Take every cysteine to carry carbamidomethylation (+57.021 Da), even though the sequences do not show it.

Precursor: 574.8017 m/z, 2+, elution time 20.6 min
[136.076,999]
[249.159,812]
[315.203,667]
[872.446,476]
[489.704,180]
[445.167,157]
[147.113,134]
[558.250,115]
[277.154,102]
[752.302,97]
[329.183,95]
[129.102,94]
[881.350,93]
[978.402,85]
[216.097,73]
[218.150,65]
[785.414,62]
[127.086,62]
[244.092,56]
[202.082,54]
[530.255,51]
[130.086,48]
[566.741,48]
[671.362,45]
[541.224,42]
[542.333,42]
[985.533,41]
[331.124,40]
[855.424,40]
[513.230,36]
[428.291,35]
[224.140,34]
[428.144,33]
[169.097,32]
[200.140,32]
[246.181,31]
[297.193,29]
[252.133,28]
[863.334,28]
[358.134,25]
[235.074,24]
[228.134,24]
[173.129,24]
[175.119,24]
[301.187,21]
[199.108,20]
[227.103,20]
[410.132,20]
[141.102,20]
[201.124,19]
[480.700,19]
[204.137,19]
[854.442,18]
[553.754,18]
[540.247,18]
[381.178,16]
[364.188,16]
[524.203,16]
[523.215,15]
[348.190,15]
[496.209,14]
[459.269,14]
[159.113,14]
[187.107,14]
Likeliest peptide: YISNENIPAK
Confidence: 0.99
PTMs: none; Chemical formula: C51H81N13O17; Calculated mass: 1147.5873 Da; Explained intensity: 74%
Fragment ions:
[136.076,999] "imm Y"
[249.159,812] "a2"
[315.203,667] "y3"
[872.446,476] "y8"
[489.704,180] "n/a"
[445.167,157] "int SNEN"
[147.113,134] "y1"
[558.250,115] "n/a"
[277.154,102] "b2"
[752.302,97] "n/a"
[329.183,95] "n/a"
[129.102,94] "y1-H2O"
[881.350,93] "n/a"
[978.402,85] "n/a"
[216.097,73] "int NE-CO"
[218.150,65] "y2"
[785.414,62] "y7"
[127.086,62] "n/a"
[244.092,56] "int NE"
[202.082,54] "int SN"
[530.255,51] "n/a"
[130.086,48] "y1-NH3"
[566.741,48] "n/a"
[671.362,45] "n/a"
[541.224,42] "n/a"
[542.333,42] "y5"
[985.533,41] "y9"
[331.124,40] "int SNE"
[855.424,40] "y8-NH3"
[513.230,36] "n/a"
[428.291,35] "y4"
[224.140,34] "n/a"
[428.144,33] "n/a"
[169.097,32] "int PA"
[200.140,32] "y2-H2O"
[246.181,31] "n/a"
[297.193,29] "y3-H2O"
[252.133,28] "n/a"
[863.334,28] "n/a"
[358.134,25] "int NEN"
[235.074,24] "n/a"
[228.134,24] "int NI"
[173.129,24] "n/a"
[175.119,24] "n/a"
[301.187,21] "n/a"
[199.108,20] "n/a"
[227.103,20] "n/a"
[410.132,20] "n/a"
[141.102,20] "int PA-CO"
[201.124,19] "y2-NH3"
[480.700,19] "n/a"
[204.137,19] "n/a"
[854.442,18] "y8-H2O"
[553.754,18] "n/a"
[540.247,18] "n/a"
[381.178,16] "n/a"
[364.188,16] "b3"
[524.203,16] "n/a"
[523.215,15] "n/a"
[348.190,15] "n/a"
[496.209,14] "n/a"
[459.269,14] "n/a"
[159.113,14] "n/a"
[187.107,14] "n/a"

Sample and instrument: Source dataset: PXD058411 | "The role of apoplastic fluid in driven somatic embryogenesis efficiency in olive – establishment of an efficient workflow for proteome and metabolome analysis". The biological source of the sample is Olea europaea subsp. europaea. Conditions of this sample: strain: cultivar Galega vulgar, embryogenic line; material: conditioned culture medium (secretome). Enzymatic digestion was performed using trypsin. Which instrument? Orbitrap Exploris 240.